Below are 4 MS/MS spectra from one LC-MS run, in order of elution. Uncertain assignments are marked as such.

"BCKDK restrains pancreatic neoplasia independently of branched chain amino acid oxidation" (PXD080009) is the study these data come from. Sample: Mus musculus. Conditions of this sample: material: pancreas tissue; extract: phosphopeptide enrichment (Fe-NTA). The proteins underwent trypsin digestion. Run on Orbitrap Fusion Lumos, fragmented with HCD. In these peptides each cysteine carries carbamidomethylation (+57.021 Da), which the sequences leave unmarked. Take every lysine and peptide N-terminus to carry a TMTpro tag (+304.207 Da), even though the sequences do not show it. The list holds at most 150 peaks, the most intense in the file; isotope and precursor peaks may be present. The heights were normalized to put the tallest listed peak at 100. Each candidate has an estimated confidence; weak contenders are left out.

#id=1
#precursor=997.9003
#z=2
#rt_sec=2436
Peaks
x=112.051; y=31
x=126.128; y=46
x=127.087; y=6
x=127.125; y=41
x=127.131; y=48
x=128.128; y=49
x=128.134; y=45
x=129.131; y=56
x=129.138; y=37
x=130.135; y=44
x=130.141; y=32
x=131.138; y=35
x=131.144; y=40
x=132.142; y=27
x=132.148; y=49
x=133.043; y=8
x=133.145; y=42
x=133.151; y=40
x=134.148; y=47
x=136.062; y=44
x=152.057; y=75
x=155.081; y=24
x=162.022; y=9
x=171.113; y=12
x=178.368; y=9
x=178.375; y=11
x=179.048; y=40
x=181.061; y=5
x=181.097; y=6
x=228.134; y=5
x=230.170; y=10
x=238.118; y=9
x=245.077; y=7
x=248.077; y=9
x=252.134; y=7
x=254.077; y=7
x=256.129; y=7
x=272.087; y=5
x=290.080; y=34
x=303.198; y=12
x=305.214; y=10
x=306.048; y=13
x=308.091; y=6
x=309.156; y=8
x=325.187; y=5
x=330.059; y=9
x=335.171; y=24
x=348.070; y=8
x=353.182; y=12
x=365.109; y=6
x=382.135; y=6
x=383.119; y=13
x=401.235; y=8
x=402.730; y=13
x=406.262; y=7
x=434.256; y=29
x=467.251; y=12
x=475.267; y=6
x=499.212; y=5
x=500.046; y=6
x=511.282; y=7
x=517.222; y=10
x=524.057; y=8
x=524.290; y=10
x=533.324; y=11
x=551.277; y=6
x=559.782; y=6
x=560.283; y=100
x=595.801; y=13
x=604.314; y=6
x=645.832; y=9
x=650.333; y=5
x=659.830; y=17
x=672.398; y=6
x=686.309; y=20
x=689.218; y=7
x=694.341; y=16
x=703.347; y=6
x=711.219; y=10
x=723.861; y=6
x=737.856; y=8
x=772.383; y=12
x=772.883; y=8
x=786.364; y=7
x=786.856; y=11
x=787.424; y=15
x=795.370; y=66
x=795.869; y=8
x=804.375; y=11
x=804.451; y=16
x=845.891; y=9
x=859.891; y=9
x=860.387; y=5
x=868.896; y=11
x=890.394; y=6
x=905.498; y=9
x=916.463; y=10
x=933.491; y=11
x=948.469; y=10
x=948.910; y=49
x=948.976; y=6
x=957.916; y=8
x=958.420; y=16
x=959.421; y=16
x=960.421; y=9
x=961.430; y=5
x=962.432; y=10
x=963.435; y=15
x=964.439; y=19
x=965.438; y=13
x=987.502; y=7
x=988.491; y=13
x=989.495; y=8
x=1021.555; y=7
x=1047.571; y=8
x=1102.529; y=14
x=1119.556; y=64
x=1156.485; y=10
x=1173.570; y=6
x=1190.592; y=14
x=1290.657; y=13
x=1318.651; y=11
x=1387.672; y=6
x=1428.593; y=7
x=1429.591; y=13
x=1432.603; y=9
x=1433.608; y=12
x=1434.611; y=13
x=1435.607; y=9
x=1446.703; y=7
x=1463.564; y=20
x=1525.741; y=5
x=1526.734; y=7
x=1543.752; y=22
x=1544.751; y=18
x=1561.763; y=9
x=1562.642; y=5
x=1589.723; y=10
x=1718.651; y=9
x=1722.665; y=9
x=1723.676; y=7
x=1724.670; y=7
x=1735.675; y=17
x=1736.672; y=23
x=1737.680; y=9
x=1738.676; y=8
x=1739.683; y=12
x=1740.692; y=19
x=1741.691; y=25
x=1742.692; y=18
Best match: EVRDEADAQS[Phospho]SDEC
Conf.: 0.90
Next best: EVRDEADAQSS[Phospho]DEC (confidence 0.10)
Too few site-determining ions to place the modification firmly.
Molecular formula: C68[13C]7H121N20[15N]2O37PS; Calculated mass: 1993.7897 Da; Mass error: -1.8 ppm; Source protein: DNA-directed RNA polymerase II subunit GRINL1A (Polr2m, Q6P6I6); Order not shown by the fragments: R3-D4, A6-D7, S10-D12
Ion assignments, taking the likeliest candidate:
| m/z | ion |
|---|---|
| 126.128 | reporter |
| 127.125 | reporter |
| 127.131 | reporter |
| 128.128 | reporter |
| 128.134 | reporter |
| 129.131 | reporter |
| 129.138 | reporter |
| 130.135 | reporter |
| 130.141 | reporter |
| 131.138 | reporter |
| 131.144 | reporter |
| 132.142 | reporter |
| 132.148 | reporter |
| 133.043 | imm. C(cam) |
| 133.145 | reporter |
| 133.151 | reporter |
| 134.148 | reporter |
| 179.048 | y1 |
| 245.077 | internal-DE |
| 290.080 | y2-18 |
| 305.214 | whole tag |
| 308.091 | y2 |
| 406.262 | a1 |
| 434.256 | b1 |
| 533.324 | b2 |
| 551.277 | b7-18(2+) |
| 560.283 | b7(2+) |
| 595.801 | b8(2+) |
| 659.830 | b9(2+) |
| 672.398 | b3-17 |
| 694.341 | b10-98(2+) |
| 737.856 | b11-98(2+) |
| 787.424 | b4-17 |
| 795.370 | b12-98(2+) |
| 795.869 | b12-98(2+) iso1 |
| 804.451 | b4 |
| 859.891 | b13-98(2+) |
| 860.387 | b13-98(2+) iso1 |
| 905.498 | a5 |
| 916.463 | b5-17 |
| 933.491 | b5 |
| 948.910 | parent-98(2+) |
| 987.502 | b6-17 |
| 1102.529 | b7-17 |
| 1119.556 | b7 |
| 1173.570 | b8-17 |
| 1190.592 | b8 |
| 1290.657 | a9 |
| 1318.651 | b9 |
| 1387.672 | b10-98 |
| 1463.564 | y13-98 |
| 1589.723 | b12-98 |

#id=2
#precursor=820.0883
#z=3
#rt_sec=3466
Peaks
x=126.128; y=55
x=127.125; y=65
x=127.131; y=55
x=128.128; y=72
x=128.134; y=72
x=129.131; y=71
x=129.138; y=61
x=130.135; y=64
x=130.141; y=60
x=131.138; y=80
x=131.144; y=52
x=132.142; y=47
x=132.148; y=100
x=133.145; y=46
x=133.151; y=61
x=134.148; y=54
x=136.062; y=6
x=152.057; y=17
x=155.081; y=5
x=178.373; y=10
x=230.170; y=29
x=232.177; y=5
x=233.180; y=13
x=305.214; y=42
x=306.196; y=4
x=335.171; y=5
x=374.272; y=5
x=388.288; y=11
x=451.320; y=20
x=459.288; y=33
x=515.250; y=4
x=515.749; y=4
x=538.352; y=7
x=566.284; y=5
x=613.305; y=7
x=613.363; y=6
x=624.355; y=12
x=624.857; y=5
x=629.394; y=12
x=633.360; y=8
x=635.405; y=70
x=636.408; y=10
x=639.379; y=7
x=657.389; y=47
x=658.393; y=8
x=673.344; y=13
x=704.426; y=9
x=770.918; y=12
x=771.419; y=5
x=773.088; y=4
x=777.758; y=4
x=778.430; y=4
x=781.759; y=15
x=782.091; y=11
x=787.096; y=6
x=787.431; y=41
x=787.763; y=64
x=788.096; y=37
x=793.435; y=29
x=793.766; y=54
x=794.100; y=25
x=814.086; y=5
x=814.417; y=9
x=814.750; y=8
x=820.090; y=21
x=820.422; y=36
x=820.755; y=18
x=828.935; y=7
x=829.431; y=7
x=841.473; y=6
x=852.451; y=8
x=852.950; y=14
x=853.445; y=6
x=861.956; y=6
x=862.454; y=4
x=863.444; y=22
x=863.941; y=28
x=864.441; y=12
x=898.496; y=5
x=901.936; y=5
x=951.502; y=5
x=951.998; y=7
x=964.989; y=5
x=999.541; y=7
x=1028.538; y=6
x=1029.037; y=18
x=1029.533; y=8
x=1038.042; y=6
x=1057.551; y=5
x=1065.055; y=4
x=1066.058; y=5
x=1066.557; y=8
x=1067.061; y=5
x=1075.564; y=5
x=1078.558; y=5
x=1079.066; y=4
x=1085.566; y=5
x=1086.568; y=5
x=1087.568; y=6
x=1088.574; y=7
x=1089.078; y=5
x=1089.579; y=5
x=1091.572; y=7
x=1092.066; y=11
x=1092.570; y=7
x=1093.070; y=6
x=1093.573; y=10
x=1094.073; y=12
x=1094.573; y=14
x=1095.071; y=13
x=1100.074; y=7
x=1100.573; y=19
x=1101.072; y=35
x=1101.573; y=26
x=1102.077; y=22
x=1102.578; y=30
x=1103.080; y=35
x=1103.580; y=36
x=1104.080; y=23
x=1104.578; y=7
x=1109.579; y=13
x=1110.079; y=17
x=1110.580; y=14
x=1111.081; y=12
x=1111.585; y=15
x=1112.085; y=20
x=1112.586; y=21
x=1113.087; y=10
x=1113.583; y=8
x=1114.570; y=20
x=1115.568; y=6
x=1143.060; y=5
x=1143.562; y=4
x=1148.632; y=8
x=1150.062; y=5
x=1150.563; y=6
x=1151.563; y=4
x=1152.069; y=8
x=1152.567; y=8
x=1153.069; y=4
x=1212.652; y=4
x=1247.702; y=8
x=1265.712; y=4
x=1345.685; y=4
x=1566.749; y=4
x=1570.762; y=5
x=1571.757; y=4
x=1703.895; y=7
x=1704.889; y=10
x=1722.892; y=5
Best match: PGPTPSGTNVGSSGRS[Phospho]PSK
Conf.: 0.98
Next best: none
Molecular formula: C88[13C]14H171N26[15N]4O37P; Calculated mass: 2457.2510 Da; Mass error: -3.2 ppm; Source protein: Protein transport protein Sec61 subunit beta (Sec61b, Q9CQS8); Order not shown by the fragments: P1-G2, P3-T4, P5-S6, G11-R15
Ion assignments:
| m/z | ion |
|---|---|
| 126.128 | reporter |
| 127.125 | reporter |
| 127.131 | reporter |
| 128.128 | reporter |
| 128.134 | reporter |
| 129.131 | reporter |
| 129.138 | reporter |
| 130.135 | reporter |
| 130.141 | reporter |
| 131.138 | reporter |
| 131.144 | reporter |
| 132.142 | reporter |
| 132.148 | reporter |
| 133.145 | reporter |
| 133.151 | reporter |
| 134.148 | reporter |
| 305.214 | whole tag |
| 374.272 | a1 |
| 451.320 | y1 |
| 459.288 | b2 |
| 538.352 | y2 |
| 624.355 | y10-98(2+) |
| 624.857 | y10-98(2+) iso1 |
| 629.394 | a4 |
| 635.405 | y3 |
| 636.408 | y3 iso1 |
| 639.379 | b4-18 |
| 657.389 | b4 |
| 658.393 | b4 iso1 |
| 673.344 | y10(2+) |
| 704.426 | y4-98 |
| 787.431 | parent-98(3+) |
| 787.763 | parent-98(3+) iso1 |
| 788.096 | parent-98(3+) iso2 |
| 814.086 | parent-18(3+) |
| 814.417 | parent-18(3+) iso1 |
| 814.750 | parent-18(3+) iso2 |
| 820.090 | parent(3+) |
| 820.422 | parent(3+) iso1 |
| 820.755 | parent(3+) iso2 |
| 828.935 | b15(2+) |
| 829.431 | b15(2+) iso1 |
| 841.473 | b6 |
| 852.451 | y15-98(2+) |
| 852.950 | y15-98(2+) iso1 |
| 853.445 | y15-98(2+) iso2 |
| 863.444 | b16-98(2+) |
| 863.941 | b16-98(2+) iso1 |
| 864.441 | b16-98(2+) iso2 |
| 898.496 | b7 |
| 951.502 | y17-98(2+) |
| 951.998 | y17-98(2+) iso1 |
| 999.541 | b8 |
| 1148.632 | y9-98 |
| 1212.652 | b10 |
| 1247.702 | y10-98 |
| 1345.685 | y10 |
| 1703.895 | y15-98 |
| 1704.889 | y15-98 iso1 |

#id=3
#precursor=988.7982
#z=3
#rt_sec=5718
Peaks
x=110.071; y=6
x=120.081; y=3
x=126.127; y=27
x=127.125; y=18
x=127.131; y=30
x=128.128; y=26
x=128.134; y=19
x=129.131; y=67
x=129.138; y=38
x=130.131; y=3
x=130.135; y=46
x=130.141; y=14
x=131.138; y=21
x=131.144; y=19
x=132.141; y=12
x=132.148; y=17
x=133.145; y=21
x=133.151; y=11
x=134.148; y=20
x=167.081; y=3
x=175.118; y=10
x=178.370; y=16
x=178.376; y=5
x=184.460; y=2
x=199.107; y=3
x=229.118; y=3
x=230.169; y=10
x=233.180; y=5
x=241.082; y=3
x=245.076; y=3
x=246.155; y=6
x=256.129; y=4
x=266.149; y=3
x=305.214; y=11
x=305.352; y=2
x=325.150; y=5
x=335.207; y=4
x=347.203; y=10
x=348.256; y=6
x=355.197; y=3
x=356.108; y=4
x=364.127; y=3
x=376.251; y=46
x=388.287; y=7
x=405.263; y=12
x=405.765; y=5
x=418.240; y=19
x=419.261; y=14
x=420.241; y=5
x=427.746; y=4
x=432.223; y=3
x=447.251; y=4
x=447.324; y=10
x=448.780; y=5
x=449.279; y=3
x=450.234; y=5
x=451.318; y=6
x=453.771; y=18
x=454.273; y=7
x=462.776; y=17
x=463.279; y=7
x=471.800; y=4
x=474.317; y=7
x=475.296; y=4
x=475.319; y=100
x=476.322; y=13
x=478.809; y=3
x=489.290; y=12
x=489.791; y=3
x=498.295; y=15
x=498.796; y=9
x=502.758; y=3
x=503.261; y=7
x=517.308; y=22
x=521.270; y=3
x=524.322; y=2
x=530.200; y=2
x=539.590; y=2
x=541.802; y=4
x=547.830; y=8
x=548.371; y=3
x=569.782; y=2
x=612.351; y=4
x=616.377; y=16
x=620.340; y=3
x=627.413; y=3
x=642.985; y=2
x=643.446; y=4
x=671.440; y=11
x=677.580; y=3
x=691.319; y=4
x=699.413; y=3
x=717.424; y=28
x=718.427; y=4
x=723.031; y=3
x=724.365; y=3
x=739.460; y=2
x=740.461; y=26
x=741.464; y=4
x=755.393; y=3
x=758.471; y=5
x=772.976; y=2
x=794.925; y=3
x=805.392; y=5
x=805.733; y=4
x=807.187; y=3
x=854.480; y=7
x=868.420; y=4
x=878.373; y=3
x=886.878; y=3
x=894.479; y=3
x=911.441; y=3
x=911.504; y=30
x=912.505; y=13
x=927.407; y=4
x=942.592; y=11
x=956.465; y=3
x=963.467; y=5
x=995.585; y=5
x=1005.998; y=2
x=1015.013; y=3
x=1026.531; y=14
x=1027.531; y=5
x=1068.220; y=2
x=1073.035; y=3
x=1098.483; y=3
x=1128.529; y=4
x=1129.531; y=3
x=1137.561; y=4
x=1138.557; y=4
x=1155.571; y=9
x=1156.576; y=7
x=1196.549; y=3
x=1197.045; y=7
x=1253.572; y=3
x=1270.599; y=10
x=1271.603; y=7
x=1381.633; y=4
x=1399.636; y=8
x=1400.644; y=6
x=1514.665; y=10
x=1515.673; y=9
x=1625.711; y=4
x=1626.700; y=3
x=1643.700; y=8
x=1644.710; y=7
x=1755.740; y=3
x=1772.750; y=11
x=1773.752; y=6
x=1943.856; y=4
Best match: AVPVSPS[Phospho]AVEEDEDEDGHTVVATAR
Conf.: 0.80
Next best: AVPVS[Phospho]PSAVEEDEDEDGHTVVATAR (confidence 0.20)
Too few site-determining ions to place the modification firmly.
Source protein: Tight junction protein 1 (Tjp1, P39447)
Ion assignments, taking the likeliest candidate:
| m/z | ion |
|---|---|
| 110.071 | imm. H |
| 126.127 | reporter |
| 127.125 | reporter |
| 127.131 | reporter |
| 128.128 | reporter |
| 128.134 | reporter |
| 129.131 | reporter |
| 129.138 | reporter |
| 130.131 | reporter |
| 130.135 | reporter |
| 130.141 | reporter |
| 131.138 | reporter |
| 131.144 | reporter |
| 132.141 | reporter |
| 132.148 | reporter |
| 133.145 | reporter |
| 133.151 | reporter |
| 134.148 | reporter |
| 175.118 | y1 |
| 229.118 | internal-VE |
| 245.076 | internal-ED |
| 246.155 | y2 |
| 305.214 | whole tag |
| 347.203 | y3 |
| 348.256 | a1 |
| 376.251 | b1 |
| 418.240 | y4 |
| 427.746 | y8(2+) |
| 447.251 | y9-18(2+) |
| 447.324 | a2 |
| 475.319 | b2 |
| 476.322 | b2 iso1 |
| 517.308 | y5 |
| 569.782 | y11-17(2+) |
| 616.377 | y6 |
| 643.446 | a4 |
| 671.440 | b4 |
| 691.319 | y13-18(2+) |
| 699.413 | y7-18 |
| 717.424 | y7 |
| 718.427 | y7 iso1 |
| 740.461 | b5-18 |
| 741.464 | b5-18 iso1 |
| 758.471 | b5 |
| 854.480 | y8 |
| 878.373 | y16-17(2+) |
| 886.878 | y16(2+) |
| 894.479 | y9-17 |
| 911.504 | y9 |
| 912.505 | y9 iso1 |
| 927.407 | y17-18(2+) |
| 995.585 | b8-98 |
| 1026.531 | y10 |
| 1027.531 | y10 iso1 |
| 1098.483 | y21-98(2+) |
| 1137.561 | y11-18 |
| 1138.557 | y11-18 iso1 |
| 1155.571 | y11 |
| 1156.576 | y11 iso1 |
| 1196.549 | y23-98(2+) |
| 1197.045 | y23-98(2+) iso1 |
| 1253.572 | y12-17 |
| 1270.599 | y12 |
| 1271.603 | y12 iso1 |
| 1381.633 | y13-18 |
| 1399.636 | y13 |
| 1400.644 | y13 iso1 |
| 1514.665 | y14 |
| 1515.673 | y14 iso1 |
| 1625.711 | y15-18 |
| 1643.700 | y15 |
| 1644.710 | y15 iso1 |
| 1755.740 | y16-17 |
| 1772.750 | y16 |
| 1773.752 | y16 iso1 |

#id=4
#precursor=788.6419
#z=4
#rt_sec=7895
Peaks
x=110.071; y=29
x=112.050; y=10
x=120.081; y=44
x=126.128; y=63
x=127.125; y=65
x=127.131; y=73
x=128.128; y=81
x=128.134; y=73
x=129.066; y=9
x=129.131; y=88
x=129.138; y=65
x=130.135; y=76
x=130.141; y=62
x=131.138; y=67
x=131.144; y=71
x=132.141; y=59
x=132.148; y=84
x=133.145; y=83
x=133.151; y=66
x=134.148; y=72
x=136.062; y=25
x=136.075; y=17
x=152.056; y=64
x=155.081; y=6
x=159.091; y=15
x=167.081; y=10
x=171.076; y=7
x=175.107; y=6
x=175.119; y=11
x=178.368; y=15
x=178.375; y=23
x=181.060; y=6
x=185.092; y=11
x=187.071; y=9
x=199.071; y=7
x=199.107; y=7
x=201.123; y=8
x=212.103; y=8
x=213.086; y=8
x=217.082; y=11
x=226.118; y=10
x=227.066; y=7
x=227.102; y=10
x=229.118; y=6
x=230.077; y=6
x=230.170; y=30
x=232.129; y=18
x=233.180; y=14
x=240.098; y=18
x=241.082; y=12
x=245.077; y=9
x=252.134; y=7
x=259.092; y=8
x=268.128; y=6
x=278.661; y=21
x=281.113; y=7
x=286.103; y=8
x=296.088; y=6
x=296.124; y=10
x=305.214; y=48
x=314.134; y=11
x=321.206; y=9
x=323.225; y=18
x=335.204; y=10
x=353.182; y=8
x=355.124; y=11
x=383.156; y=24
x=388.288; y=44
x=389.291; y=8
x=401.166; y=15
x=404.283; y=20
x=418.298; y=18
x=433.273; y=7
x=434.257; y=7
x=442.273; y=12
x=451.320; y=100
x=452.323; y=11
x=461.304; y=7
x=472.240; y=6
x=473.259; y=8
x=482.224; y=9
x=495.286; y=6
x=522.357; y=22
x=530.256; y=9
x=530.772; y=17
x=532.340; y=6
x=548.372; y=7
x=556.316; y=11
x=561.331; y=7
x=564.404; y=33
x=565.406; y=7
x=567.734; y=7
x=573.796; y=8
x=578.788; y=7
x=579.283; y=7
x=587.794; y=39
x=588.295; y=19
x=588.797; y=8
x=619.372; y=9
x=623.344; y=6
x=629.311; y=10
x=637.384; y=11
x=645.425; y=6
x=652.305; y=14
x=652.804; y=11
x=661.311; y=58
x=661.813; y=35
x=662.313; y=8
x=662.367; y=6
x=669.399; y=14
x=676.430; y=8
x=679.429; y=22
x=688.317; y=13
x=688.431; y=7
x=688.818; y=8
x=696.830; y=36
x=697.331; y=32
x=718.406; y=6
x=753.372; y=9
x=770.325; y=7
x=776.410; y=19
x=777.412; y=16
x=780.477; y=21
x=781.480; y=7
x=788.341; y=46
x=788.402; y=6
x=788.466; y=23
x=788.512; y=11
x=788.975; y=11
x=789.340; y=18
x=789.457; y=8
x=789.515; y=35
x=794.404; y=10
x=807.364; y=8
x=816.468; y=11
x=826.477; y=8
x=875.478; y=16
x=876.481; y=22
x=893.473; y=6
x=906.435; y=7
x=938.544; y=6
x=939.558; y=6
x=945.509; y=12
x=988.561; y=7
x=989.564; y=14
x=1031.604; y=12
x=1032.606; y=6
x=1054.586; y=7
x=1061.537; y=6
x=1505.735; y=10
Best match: HNLFEDNM[Oxidation]ALPSESVS[Phospho]SLTDLK
Conf.: 0.30
Next best: HNLFEDNM[Oxidation]ALPSES[Phospho]VSSLTDLK (confidence 0.25); HNLFEDNM[Oxidation]ALPSESVSS[Phospho]LTDLK (confidence 0.20); HNLFEDNM[Oxidation]ALPS[Phospho]ESVSSLTDLK (confidence 0.20)
Too few site-determining ions to place the modification firmly.
Source protein: Protein Niban 1 (Niban1, Q3UW53)
Ion assignments, taking the likeliest candidate:
| m/z | ion |
|---|---|
| 110.071 | imm. H |
| 120.081 | imm. F |
| 126.128 | reporter |
| 127.125 | reporter |
| 127.131 | reporter |
| 128.128 | reporter |
| 128.134 | reporter |
| 129.131 | reporter |
| 129.138 | reporter |
| 130.135 | reporter |
| 130.141 | reporter |
| 131.138 | reporter |
| 131.144 | reporter |
| 132.141 | reporter |
| 132.148 | reporter |
| 133.145 | reporter |
| 133.151 | reporter |
| 134.148 | reporter |
| 278.661 | b2(2+) |
| 296.124 | internal-PSE-18 |
| 305.214 | whole tag |
| 314.134 | internal-PSE |
| 335.204 | b3(2+) |
| 401.166 | internal-PSES |
| 442.273 | b1 |
| 451.320 | y1 |
| 452.323 | y1 iso1 |
| 473.259 | b5(2+) |
| 530.772 | b6(2+) |
| 556.316 | b2 |
| 564.404 | y2 |
| 565.406 | y2 iso1 |
| 578.788 | b7-18(2+) |
| 587.794 | b7(2+) |
| 588.295 | b7(2+) iso1 |
| 588.797 | b7(2+) iso2 |
| 652.305 | b8-18(2+) |
| 652.804 | b8-18(2+) iso1 |
| 661.311 | b8(2+) |
| 661.813 | b8(2+) iso1 |
| 662.313 | b8(2+) iso2 |
| 669.399 | b3 |
| 679.429 | y3 |
| 688.317 | b9-17(2+) |
| 688.818 | b9-17(2+) iso1 |
| 696.830 | b9(2+) |
| 697.331 | b9(2+) iso1 |
| 753.372 | b10(2+) |
| 780.477 | y4 |
| 781.480 | y4 iso1 |
| 816.468 | b4 |
| 945.509 | b5 |
| 1505.735 | b10 |